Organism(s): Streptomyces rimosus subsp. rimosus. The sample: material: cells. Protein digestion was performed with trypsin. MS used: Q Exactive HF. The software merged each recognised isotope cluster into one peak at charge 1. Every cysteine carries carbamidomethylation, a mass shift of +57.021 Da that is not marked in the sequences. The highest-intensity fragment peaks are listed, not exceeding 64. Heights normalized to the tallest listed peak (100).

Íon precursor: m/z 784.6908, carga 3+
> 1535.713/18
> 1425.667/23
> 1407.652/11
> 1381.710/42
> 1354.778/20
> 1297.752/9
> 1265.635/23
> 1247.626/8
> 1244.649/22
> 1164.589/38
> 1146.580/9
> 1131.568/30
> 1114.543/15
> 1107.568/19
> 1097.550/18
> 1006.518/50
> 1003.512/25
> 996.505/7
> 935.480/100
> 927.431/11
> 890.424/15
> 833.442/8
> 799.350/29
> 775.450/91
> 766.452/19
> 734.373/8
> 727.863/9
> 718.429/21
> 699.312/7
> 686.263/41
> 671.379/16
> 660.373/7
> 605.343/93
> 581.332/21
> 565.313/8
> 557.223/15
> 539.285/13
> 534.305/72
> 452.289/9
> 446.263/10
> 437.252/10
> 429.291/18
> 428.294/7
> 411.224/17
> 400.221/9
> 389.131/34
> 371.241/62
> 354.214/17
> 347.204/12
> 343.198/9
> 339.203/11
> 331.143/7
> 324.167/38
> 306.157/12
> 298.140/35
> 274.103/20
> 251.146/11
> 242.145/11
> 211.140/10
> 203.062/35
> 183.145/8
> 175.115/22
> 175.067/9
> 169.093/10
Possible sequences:
  SDADPAELQCTGTACGLAYPVR: 99%
Mods: only the fixed ones; Calculated monoisotopic mass: 2351.0522 Da; Error: -0.7 ppm; Intensity explained: 60%; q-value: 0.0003; Taxon: Streptomyces rimosus; Observed mass: 2351.051 Da; Order not shown by the fragments: S1-A3, P5-A6, P20-R22
Interpreted peaks: 274.103 b3; 298.140 internal-PAE; 331.143 internal-CGL; 354.214 y3-NH3; 371.241 y3; 389.131 b4; 411.224 internal-PAEL; 534.305 y4; 539.285 internal-PAELQ; 557.223 b6; 605.343 y5; 686.263 b7; 699.312 internal-PAELQC; 718.429 y6; 775.450 y7; 799.350 b8; 935.480 y8; 1006.518 y9; 1107.568 y10; 1146.580 y11-H2O; 1164.589 y11; 1247.626 y12-H2O; 1265.635 y12; 1407.652 y13-H2O; 1425.667 y13; 1535.713 y14-H2O